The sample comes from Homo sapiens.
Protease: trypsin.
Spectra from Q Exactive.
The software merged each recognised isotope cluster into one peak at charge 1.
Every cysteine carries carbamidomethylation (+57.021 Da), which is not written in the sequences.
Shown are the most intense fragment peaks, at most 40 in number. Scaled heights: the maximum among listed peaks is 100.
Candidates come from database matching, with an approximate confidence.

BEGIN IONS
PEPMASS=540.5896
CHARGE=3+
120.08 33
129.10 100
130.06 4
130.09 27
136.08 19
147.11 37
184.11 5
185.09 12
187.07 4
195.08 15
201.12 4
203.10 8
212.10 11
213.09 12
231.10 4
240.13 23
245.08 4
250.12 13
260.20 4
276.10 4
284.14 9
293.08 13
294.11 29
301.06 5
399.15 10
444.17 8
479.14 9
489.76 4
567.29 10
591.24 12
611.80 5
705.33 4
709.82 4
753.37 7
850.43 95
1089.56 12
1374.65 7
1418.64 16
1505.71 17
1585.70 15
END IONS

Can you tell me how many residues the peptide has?
Residue count: 13.

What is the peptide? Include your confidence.
NPDADEKPWCFIK [0.99]

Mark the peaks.
immonium F 120.08, y1-H2O 129.10, y1-NH3 130.09, y1 147.11, a2 184.11, internal PD-CO 185.09, internal DA 187.07, b2-NH3 195.08, b2 212.10, internal PD 213.09, internal DE 245.08, y2 260.20, internal PW 284.14, internal PDAD 399.15, internal PWC 444.17, y7^2 489.76, y4 567.29, internal PWCF 591.24, y9^2 611.80, y5 753.37, y6 850.43, y8-H2O 1089.56, y12 1505.71